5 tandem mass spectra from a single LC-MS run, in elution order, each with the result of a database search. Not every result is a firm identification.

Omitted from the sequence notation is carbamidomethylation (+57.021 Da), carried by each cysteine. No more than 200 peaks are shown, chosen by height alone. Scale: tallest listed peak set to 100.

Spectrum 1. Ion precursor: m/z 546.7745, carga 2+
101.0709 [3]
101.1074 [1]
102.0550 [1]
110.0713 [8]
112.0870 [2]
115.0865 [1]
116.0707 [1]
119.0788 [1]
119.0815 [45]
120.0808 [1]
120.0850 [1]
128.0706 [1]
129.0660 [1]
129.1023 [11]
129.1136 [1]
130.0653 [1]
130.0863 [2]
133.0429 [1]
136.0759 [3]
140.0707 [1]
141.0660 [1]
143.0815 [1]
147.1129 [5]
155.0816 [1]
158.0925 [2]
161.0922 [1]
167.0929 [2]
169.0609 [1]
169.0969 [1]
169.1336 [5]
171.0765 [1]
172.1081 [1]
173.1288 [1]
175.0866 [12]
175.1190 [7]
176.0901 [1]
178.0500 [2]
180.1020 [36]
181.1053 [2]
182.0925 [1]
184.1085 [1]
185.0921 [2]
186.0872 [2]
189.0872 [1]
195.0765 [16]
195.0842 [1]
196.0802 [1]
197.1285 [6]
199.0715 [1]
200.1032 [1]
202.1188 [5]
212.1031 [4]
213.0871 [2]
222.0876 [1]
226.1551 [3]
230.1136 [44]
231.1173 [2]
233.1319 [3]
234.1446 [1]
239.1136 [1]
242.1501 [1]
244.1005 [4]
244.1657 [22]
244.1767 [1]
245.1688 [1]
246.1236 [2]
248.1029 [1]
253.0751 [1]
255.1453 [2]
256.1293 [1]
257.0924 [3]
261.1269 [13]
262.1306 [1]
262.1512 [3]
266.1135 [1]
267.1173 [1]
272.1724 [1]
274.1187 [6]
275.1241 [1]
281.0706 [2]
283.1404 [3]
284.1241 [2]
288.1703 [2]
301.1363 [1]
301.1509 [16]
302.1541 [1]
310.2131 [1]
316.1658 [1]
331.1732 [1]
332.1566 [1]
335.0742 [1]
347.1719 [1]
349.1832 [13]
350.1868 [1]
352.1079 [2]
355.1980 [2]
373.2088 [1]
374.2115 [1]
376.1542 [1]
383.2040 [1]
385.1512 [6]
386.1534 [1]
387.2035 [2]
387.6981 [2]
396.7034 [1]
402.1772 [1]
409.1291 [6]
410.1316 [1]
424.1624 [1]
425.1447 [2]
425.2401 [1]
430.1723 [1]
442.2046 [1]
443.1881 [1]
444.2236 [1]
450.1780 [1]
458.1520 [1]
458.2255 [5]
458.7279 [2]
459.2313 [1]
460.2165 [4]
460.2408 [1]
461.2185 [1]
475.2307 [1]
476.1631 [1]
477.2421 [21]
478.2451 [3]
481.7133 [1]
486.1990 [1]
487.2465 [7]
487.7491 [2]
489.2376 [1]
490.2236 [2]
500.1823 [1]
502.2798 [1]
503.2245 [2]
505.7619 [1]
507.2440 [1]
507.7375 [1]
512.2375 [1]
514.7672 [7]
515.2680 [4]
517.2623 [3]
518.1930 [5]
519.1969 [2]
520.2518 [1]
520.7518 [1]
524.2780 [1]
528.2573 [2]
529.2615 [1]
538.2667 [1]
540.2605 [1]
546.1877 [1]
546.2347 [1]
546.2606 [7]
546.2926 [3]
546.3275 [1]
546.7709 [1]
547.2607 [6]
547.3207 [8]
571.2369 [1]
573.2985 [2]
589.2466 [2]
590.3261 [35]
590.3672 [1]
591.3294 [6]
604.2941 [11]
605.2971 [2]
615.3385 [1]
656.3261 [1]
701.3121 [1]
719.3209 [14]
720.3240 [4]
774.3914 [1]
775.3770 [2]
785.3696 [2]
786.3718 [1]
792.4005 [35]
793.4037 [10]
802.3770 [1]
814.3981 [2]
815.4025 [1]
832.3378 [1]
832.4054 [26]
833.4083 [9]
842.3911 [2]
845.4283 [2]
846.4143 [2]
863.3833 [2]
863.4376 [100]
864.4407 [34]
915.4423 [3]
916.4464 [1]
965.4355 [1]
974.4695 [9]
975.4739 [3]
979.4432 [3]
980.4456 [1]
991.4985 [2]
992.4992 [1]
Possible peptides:
1) TQAW[+15.9949]LQSSR [highly likely]
Precursor error: -1.4 ppm; From protein: Apolipoprotein C-IV (Apoc4, Q61268); Residues the ladder does not order: none
Fragment assignments: {"101.0709": "Imm-Q", "112.0870": "Imm-R-NH3", "129.1136": "Imm-R", "158.0925": "y1-NH3", "172.1081": "internal QA-CO", "175.1190": "y1", "200.1032": "internal QA", "202.1188": "a2", "212.1031": "b2-H2O", "213.0871": "b2-NH3", "230.1136": "b2", "231.1173": "b2 M+1", "242.1501": "internal LQ", "246.1236": "internal AW[+15.9949]-CO", "262.1512": "y2", "274.1187": "internal AW[+15.9949]", "275.1241": "internal AW[+15.9949] M+1", "283.1404": "b3-H2O", "284.1241": "b3-NH3", "288.1703": "internal W[+15.9949]L-CO", "301.1509": "b3", "302.1541": "b3 M+1", "316.1658": "internal W[+15.9949]L", "331.1732": "y3-H2O", "332.1566": "y3-NH3", "349.1832": "y3", "350.1868": "y3 M+1", "387.2035": "internal AW[+15.9949]L", "387.6981": "y6-H2O++", "396.7034": "y6++", "402.1772": "internal QAW[+15.9949]", "444.2236": "internal W[+15.9949]LQ", "459.2313": "y4-H2O", "460.2165": "y4-NH3", "461.2185": "y4-NH3 M+1", "475.2307": "a4", "477.2421": "y4", "478.2451": "y4 M+1", "486.1990": "b4-NH3", "487.2465": "y8-H2O++", "487.7491": "y8-H2O++ M+1", "503.2245": "b4", "538.2667": "parent-NH3++", "573.2985": "y5-NH3", "590.3261": "y5", "591.3294": "y5 M+1", "774.3914": "y6-H2O", "775.3770": "y6-NH3", "792.4005": "y6", "793.4037": "y6 M+1", "845.4283": "y7-H2O", "846.4143": "y7-NH3", "863.4376": "y7", "864.4407": "y7 M+1", "974.4695": "y8-NH3", "975.4739": "y8-NH3 M+1", "991.4985": "y8", "992.4992": "y8 M+1"}

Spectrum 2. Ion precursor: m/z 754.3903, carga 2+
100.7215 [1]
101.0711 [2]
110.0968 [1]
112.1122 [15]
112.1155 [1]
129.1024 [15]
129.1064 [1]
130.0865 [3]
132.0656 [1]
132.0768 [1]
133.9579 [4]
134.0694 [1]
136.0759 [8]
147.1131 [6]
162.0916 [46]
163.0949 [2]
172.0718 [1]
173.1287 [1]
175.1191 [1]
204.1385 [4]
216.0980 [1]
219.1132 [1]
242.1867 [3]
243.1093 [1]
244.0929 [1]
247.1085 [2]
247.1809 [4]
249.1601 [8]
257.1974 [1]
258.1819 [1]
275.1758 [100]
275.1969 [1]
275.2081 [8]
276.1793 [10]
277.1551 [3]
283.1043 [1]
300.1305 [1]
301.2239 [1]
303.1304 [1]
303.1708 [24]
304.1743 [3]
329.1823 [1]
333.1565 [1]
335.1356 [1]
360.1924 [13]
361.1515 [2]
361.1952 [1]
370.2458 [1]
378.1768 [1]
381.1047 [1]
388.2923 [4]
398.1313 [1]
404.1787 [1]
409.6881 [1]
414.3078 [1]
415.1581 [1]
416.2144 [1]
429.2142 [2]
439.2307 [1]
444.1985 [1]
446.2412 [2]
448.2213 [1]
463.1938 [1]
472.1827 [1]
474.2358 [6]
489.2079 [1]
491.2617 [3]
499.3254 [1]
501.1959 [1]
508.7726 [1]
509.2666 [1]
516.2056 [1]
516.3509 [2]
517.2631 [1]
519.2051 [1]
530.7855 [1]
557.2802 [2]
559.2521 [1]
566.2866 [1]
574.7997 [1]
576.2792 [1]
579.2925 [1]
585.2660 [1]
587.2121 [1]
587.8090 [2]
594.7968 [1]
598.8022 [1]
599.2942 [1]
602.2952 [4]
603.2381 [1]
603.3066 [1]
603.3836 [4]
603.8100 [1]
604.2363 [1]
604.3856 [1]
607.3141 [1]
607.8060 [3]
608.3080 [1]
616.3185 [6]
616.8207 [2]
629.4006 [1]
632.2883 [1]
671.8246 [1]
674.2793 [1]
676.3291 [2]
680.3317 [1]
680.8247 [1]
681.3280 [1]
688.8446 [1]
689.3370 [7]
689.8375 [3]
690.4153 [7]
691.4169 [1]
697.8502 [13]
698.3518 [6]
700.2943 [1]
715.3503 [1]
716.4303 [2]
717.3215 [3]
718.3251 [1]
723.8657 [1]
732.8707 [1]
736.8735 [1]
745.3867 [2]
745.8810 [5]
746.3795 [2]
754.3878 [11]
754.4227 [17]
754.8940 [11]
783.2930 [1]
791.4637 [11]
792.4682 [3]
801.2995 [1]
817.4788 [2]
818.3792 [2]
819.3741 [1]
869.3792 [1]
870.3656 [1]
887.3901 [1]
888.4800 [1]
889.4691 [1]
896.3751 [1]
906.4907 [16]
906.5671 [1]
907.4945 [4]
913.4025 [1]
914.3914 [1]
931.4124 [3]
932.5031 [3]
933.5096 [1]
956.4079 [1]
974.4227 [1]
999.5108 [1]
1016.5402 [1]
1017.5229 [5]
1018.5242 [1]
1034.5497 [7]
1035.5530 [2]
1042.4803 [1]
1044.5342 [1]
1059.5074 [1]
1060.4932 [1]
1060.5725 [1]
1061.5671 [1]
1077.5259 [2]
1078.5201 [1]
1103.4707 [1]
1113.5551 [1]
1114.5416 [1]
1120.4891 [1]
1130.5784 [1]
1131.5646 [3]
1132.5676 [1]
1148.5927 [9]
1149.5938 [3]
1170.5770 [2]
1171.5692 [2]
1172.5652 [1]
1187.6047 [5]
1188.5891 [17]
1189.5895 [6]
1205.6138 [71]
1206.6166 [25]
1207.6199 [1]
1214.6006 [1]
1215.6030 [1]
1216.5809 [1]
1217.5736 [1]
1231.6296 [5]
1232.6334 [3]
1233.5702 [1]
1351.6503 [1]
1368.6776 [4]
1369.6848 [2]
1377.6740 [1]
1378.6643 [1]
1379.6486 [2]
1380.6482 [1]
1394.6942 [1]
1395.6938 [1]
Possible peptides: no peptide assigned

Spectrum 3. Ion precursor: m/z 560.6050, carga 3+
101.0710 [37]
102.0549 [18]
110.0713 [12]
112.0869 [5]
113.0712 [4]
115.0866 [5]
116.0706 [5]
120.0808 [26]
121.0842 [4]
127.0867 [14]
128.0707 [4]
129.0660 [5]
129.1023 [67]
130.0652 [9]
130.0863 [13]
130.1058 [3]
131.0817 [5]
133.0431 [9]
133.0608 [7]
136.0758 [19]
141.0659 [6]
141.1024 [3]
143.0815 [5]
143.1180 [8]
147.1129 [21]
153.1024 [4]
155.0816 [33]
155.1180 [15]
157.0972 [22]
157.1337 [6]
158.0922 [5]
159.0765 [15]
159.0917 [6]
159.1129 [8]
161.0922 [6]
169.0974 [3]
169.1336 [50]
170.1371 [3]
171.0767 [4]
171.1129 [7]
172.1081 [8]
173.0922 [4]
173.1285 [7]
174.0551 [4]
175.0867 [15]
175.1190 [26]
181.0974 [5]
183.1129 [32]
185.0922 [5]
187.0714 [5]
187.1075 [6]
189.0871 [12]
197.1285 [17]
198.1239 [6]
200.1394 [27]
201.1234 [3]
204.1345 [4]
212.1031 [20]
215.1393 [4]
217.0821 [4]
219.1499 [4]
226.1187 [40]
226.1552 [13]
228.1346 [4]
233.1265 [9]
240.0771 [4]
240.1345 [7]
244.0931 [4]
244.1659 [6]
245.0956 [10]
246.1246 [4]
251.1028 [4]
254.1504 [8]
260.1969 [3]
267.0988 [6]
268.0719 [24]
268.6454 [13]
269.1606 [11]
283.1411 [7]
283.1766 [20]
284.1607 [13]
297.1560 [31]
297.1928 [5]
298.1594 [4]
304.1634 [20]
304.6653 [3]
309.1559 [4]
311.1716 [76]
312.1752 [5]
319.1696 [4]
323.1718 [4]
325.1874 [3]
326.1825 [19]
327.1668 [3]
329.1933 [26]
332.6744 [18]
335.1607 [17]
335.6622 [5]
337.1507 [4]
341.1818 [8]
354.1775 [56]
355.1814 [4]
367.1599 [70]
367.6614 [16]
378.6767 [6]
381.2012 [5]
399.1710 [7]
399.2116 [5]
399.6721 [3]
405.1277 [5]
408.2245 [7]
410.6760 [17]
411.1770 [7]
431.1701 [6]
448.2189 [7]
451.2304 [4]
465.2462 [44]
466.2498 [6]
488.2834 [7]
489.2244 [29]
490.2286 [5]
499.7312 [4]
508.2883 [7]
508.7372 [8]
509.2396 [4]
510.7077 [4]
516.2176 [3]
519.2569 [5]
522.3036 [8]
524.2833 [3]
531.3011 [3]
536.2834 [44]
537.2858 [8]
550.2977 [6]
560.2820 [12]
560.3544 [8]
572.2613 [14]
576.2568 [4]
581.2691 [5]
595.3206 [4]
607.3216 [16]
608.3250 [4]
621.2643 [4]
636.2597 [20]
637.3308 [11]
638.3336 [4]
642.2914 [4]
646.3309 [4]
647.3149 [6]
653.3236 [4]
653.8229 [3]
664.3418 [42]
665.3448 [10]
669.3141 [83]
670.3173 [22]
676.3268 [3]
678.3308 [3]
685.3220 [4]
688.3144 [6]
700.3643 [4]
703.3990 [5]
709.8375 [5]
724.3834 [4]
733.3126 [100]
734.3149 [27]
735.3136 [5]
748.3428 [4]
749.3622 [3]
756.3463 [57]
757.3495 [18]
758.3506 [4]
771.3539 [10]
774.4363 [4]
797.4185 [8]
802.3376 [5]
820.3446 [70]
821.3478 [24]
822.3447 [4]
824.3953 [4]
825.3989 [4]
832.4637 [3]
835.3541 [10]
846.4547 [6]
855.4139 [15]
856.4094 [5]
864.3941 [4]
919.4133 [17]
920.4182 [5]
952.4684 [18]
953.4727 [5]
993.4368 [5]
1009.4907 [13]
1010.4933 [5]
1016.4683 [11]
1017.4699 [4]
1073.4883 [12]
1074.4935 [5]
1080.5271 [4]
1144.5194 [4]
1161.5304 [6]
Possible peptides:
1) [+26.0157]-VGQPGAAGPVSPM[+15.9949]CPGR [more likely than not]
Fragment assignments: {"101.0710": "Imm-Q", "112.0869": "Imm-R-NH3", "133.0431": "Imm-C(cam)", "155.1180": "a2", "158.0922": "y1-NH3", "175.1190": "y1", "183.1129": "b2", "226.1187": "internal PGA", "254.1504": "internal GPV", "283.1411": "internal GQP", "283.1766": "a3", "284.1607": "internal PVS", "297.1560": "internal PGAA", "298.1594": "internal PGAA M+1", "311.1716": "b3", "312.1752": "b3 M+1", "325.1874": "internal AGPV", "329.1933": "y3", "335.1607": "y6-CH4SO++", "335.6622": "y6-CH4SO++ M+1", "341.1818": "internal GPVS", "354.1775": "internal QPGA", "355.1814": "internal QPGA M+1", "367.1599": "y6++", "367.6614": "y6++ M+1", "378.6767": "y7-CH4SO++", "405.1277": "internal PM[+15.9949]C", "408.2245": "b4", "410.6760": "y7++", "411.1770": "y7++ M+1", "448.2189": "b5-NH3", "451.2304": "internal PGAAGP", "465.2462": "b5", "466.2498": "b5 M+1", "489.2244": "y4", "490.2286": "y4 M+1", "499.7312": "y9-H2O++", "508.2883": "a6", "508.7372": "y9++", "509.2396": "y9++ M+1", "519.2569": "b6-NH3", "536.2834": "b6", "537.2858": "b6 M+1", "572.2613": "y5-CH4SO", "607.3216": "b7", "608.3250": "b7 M+1", "636.2597": "y5", "646.3309": "b8-H2O", "647.3149": "b8-NH3", "653.3236": "y14-CH4SO++", "653.8229": "y14-CH4SO++ M+1", "664.3418": "b8", "665.3448": "b8 M+1", "669.3141": "y6-CH4SO", "670.3173": "y6-CH4SO M+1", "685.3220": "y14++", "733.3126": "y6", "734.3149": "y6 M+1", "735.3136": "y6 M+2", "756.3463": "y7-CH4SO", "757.3495": "y7-CH4SO M+1", "758.3506": "y7-CH4SO M+2", "802.3376": "y7-H2O", "820.3446": "y7", "821.3478": "y7 M+1", "822.3447": "y7 M+2", "855.4139": "y8-CH4SO", "919.4133": "y8", "920.4182": "y8 M+1", "952.4684": "y9-CH4SO", "953.4727": "y9-CH4SO M+1", "1009.4907": "y10-CH4SO", "1010.4933": "y10-CH4SO M+1", "1016.4683": "y9", "1017.4699": "y9 M+1", "1073.4883": "y10", "1074.4935": "y10 M+1", "1080.5271": "y11-CH4SO", "1144.5194": "y11"}

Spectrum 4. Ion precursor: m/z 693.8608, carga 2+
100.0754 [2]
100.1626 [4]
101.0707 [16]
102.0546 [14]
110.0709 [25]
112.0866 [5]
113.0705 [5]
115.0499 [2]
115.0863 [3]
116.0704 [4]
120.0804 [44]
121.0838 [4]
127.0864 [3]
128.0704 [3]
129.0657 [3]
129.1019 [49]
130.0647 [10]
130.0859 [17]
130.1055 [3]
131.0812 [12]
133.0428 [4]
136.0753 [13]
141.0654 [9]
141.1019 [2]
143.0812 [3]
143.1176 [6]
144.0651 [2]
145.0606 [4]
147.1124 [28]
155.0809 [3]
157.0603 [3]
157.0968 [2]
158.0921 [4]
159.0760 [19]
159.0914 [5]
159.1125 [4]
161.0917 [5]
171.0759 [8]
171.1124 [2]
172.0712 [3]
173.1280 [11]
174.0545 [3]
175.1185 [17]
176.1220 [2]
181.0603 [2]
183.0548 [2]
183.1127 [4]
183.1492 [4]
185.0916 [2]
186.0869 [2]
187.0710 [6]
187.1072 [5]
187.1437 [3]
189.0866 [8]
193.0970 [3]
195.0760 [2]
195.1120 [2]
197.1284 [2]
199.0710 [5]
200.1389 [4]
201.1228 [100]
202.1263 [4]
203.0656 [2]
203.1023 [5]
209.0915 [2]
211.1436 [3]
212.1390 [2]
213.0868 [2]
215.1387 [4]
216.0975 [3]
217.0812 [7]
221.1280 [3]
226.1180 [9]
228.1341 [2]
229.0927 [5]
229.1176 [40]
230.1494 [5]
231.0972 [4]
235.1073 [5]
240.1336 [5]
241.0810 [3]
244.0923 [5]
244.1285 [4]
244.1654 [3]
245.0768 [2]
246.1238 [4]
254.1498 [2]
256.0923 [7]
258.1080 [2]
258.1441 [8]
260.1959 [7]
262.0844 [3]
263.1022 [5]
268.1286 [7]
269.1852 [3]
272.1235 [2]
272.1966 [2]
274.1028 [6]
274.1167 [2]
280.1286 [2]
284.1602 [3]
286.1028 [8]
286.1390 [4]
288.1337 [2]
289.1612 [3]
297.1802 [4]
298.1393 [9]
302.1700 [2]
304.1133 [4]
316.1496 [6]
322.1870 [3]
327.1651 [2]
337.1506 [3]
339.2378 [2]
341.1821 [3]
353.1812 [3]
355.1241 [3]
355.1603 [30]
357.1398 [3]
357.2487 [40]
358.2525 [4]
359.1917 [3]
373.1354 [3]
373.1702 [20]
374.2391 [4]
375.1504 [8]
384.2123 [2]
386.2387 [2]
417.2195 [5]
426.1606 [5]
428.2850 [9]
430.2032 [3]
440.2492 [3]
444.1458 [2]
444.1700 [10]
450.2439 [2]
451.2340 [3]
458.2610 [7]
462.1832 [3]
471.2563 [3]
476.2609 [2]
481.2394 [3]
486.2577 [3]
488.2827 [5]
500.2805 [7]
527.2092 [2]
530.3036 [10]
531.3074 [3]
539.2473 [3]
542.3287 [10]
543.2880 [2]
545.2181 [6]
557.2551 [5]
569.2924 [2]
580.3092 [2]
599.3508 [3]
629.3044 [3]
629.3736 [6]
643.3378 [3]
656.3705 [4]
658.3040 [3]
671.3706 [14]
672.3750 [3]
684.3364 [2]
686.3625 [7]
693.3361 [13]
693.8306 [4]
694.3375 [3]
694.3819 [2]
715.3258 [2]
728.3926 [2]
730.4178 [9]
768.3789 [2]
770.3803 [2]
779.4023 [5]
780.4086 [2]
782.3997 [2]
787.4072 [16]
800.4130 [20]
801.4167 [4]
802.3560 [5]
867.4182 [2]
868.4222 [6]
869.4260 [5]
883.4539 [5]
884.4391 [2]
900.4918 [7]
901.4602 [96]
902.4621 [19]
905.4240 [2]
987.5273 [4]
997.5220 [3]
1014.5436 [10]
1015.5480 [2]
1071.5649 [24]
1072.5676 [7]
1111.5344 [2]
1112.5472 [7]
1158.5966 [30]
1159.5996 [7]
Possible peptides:
1) DLSGITEENAPLK [almost certain]
Precursor error: +2.3 ppm; Residues the ladder does not order: D1-L2
Fragment assignments: {"102.0546": "Imm-E", "129.1019": "y1-H2O", "130.0859": "y1-NH3", "130.1055": "y1-H2O M+1", "143.1176": "internal GI-CO", "145.0606": "internal SG", "147.1124": "y1", "158.0921": "internal NA-CO", "171.1124": "internal GI", "183.1492": "internal PL-CO", "186.0869": "internal NA", "187.1437": "internal IT-CO", "197.1284": "internal IT-H2O", "201.1228": "a2", "202.1263": "a2 M+1", "203.1023": "internal TE-CO", "211.1436": "internal PL", "213.0868": "internal TE-H2O", "215.1387": "internal IT", "216.0975": "internal EN-CO", "229.1176": "b2", "231.0972": "internal TE", "240.1336": "internal LSG-H2O", "244.0923": "internal EN", "258.1441": "internal LSG", "260.1959": "y2", "298.1393": "b3-H2O", "316.1496": "b3", "339.2378": "y3-H2O", "355.1241": "internal EEN-H2O", "355.1603": "b4-H2O", "357.2487": "y3", "358.2525": "y3 M+1", "359.1917": "internal SGIT", "373.1354": "internal EEN", "373.1702": "b4", "428.2850": "y4", "444.1700": "internal EENA", "451.2340": "y8++", "458.2610": "a5", "486.2577": "b5", "542.3287": "y5", "569.2924": "b6-H2O", "671.3706": "y6", "672.3750": "y6 M+1", "782.3997": "y7-H2O", "800.4130": "y7", "801.4167": "y7 M+1", "883.4539": "y8-H2O", "884.4391": "y8-NH3", "901.4602": "y8", "902.4621": "y8 M+1", "997.5220": "y9-NH3", "1014.5436": "y9", "1015.5480": "y9 M+1", "1071.5649": "y10", "1072.5676": "y10 M+1", "1158.5966": "y11", "1159.5996": "y11 M+1"}

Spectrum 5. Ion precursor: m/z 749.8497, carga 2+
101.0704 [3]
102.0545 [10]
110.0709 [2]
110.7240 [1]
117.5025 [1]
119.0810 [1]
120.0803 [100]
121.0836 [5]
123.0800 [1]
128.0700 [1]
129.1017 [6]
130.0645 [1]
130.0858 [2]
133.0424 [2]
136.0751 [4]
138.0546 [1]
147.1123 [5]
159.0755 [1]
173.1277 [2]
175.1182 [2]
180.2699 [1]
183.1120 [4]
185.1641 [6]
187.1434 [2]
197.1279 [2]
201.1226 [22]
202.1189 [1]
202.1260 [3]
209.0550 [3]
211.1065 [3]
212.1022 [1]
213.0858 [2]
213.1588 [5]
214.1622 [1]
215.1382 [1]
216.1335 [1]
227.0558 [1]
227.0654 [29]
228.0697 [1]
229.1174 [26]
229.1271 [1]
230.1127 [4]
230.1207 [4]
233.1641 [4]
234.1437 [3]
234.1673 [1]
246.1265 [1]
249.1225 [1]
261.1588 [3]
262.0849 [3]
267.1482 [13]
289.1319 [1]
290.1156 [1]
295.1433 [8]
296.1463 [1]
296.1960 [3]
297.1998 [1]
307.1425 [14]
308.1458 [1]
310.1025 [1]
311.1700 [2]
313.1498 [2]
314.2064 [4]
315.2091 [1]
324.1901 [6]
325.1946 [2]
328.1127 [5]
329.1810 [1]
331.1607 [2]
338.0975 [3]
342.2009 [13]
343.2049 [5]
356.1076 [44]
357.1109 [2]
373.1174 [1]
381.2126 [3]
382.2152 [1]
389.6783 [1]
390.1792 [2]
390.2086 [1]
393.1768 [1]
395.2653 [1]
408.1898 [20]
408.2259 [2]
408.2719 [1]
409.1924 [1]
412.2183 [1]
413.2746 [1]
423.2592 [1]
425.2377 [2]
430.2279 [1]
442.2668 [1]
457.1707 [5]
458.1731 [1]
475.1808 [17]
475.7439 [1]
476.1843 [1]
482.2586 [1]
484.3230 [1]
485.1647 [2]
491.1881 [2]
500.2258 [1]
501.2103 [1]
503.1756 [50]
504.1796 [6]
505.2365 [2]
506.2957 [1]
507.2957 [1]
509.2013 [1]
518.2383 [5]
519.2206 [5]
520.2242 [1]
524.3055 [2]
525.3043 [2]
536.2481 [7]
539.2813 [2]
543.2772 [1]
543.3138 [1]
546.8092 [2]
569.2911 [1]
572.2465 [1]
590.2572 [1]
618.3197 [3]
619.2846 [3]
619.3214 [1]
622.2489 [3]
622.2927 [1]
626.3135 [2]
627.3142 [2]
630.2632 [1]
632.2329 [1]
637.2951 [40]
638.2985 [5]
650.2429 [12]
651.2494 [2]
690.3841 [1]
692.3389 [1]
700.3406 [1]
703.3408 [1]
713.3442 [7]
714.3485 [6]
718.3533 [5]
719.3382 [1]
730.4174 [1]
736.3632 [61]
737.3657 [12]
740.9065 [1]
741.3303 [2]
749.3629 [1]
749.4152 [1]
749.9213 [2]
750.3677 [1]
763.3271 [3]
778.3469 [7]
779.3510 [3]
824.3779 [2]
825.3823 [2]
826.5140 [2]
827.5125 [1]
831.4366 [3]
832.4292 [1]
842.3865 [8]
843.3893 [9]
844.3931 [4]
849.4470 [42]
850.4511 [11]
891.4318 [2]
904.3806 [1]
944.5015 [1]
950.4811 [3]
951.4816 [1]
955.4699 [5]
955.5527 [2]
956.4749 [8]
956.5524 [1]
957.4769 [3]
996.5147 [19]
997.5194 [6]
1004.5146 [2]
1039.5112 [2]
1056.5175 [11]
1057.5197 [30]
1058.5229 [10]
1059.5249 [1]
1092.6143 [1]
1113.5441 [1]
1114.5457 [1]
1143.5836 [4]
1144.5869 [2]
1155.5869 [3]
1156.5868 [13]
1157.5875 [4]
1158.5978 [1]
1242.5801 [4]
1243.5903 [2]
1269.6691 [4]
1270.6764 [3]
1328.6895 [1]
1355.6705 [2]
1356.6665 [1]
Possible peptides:
1) EN[-17.0265]EFFIVTQTCK [more likely than not]
Fragment assignments: {"101.0704": "Imm-Q", "102.0545": "a1", "120.0803": "Imm-F", "121.0836": "Imm-F M+1", "129.1017": "y1-H2O", "130.0858": "y1-NH3", "133.0424": "Imm-C(cam)", "147.1123": "y1", "173.1277": "internal VT-CO", "183.1120": "internal VT-H2O", "185.1641": "internal IV-CO", "201.1226": "internal VT", "202.1189": "internal TQ-CO", "202.1260": "internal VT M+1", "209.0550": "b2-H2O", "212.1022": "internal TQ-H2O", "213.1588": "internal IV", "214.1622": "internal IV M+1", "227.0654": "b2", "228.0697": "b2 M+1", "230.1127": "internal TQ", "233.1641": "internal FI-CO", "234.1673": "internal FI-CO M+1", "261.1588": "internal FI", "262.0849": "internal TC", "267.1482": "internal FF-CO", "289.1319": "y2-H2O", "290.1156": "y2-NH3", "295.1433": "internal FF", "296.1463": "internal FF M+1", "296.1960": "internal IVT-H2O", "297.1998": "internal IVT-H2O M+1", "307.1425": "y2", "308.1458": "y2 M+1", "311.1700": "internal VTQ-H2O", "313.1498": "internal TQT-H2O", "314.2064": "internal IVT", "315.2091": "internal IVT M+1", "328.1127": "a3", "329.1810": "internal VTQ", "331.1607": "internal TQT", "338.0975": "b3-H2O", "356.1076": "b3", "357.1109": "b3 M+1", "390.1792": "y3-H2O", "408.1898": "y3", "408.2259": "internal FFI", "409.1924": "y3 M+1", "430.2279": "internal VTQT", "442.2668": "internal IVTQ", "475.1808": "a4", "476.1843": "a4 M+1", "485.1647": "b4-H2O", "491.1881": "internal TQTC", "503.1756": "b4", "504.1796": "b4 M+1", "507.2957": "internal FFIV", "518.2383": "y4-H2O", "519.2206": "y4-NH3", "520.2242": "y4-NH3 M+1", "536.2481": "y4", "619.2846": "y5-H2O", "622.2489": "a5", "632.2329": "b5-H2O", "637.2951": "y5", "638.2985": "y5 M+1", "650.2429": "b5", "651.2494": "b5 M+1", "718.3533": "y6-H2O", "719.3382": "y6-NH3", "736.3632": "y6", "737.3657": "y6 M+1", "741.3303": "parent-NH3++", "763.3271": "b6", "831.4366": "y7-H2O", "849.4470": "y7", "850.4511": "y7 M+1", "996.5147": "y8", "997.5194": "y8 M+1", "1143.5836": "y9", "1144.5869": "y9 M+1"}

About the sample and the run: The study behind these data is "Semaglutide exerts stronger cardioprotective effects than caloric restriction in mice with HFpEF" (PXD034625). This one is from Mus musculus. Sample conditions: material: blood plasma. The proteins had been digested by trypsin. Dissociation method: HCD.